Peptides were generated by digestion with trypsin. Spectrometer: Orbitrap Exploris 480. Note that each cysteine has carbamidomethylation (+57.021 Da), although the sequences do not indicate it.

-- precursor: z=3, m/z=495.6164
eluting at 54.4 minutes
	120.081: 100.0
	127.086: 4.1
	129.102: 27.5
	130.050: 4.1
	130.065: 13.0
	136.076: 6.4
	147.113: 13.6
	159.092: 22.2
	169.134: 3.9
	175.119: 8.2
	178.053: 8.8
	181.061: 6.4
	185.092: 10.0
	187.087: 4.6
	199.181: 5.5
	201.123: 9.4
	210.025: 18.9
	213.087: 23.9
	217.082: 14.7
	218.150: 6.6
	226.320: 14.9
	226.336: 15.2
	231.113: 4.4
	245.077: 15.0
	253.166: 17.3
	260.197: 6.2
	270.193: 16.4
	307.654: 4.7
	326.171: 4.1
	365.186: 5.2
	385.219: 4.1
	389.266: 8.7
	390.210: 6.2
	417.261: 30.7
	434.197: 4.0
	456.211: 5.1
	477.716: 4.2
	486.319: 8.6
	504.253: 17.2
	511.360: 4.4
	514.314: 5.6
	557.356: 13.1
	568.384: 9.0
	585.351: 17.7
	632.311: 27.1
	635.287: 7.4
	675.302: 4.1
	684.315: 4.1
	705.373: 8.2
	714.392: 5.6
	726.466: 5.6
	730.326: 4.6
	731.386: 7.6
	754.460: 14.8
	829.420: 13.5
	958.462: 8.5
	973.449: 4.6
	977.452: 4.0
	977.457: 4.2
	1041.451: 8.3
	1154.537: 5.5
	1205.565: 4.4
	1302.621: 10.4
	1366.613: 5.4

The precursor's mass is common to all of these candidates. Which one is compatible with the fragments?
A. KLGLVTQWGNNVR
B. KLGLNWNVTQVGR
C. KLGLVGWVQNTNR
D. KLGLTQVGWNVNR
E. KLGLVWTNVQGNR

C, namely KLGLVGWVQNTNR. b and y ion matches: 2 for A, 1 for B, 8 for C, 1 for D and 2 for E.

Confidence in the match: 99%
Identified fragments: 159.092 = immonium W | 175.119 = y_1 | 307.654 = y_5-H2O^2+ | 390.210 = y_3 | 504.253 = y_4 | 511.360 = b_5 | 568.384 = b_6 | 632.311 = y_5 | 726.466 = a_7 | 731.386 = y_6 | 754.460 = b_7
Further peaks fit a co-eluting peptide: LRFPAEDEFPDLSSHNNHM[Oxidation]AK [z=5] - 147.113 = y_1 | 218.150 = y_2 | 270.193 = b_2 | 365.186 = y_3 | 417.261 = b_3 | 514.314 = b_4 | 585.351 = b_5 | 714.392 = b_6 | 730.326 = y_6 | 829.420 = b_7 | 958.462 = b_8 | 1041.451 = y_9 | 1154.537 = y_10 | 1366.613 = y_12